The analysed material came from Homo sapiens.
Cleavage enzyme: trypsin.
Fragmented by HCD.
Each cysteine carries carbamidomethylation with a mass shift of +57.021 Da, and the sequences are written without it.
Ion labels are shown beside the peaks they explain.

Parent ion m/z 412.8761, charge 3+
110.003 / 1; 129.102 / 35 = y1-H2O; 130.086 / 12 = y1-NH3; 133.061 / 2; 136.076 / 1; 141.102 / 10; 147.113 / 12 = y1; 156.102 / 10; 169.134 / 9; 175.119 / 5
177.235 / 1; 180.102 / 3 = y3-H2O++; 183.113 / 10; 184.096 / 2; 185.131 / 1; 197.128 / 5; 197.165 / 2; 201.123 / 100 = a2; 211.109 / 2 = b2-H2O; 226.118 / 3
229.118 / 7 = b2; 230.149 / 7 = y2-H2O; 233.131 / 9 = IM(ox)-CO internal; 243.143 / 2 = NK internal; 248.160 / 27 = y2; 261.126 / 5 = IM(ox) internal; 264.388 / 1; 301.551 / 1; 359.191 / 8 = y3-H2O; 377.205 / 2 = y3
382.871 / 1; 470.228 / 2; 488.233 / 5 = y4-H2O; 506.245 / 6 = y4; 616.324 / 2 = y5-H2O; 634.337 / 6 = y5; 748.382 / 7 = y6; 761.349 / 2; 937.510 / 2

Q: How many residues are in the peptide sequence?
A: 10 residues.

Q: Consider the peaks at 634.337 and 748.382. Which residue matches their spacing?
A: The gap equals 114.045 and corresponds to asparagine (N), which has a residue mass of 114.043.

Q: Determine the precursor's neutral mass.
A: Using (m/z − 1.00728) × 3, the mass is 1235.606 Da.

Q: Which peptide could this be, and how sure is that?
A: {"DIM(ox)LNKEETK": "high"}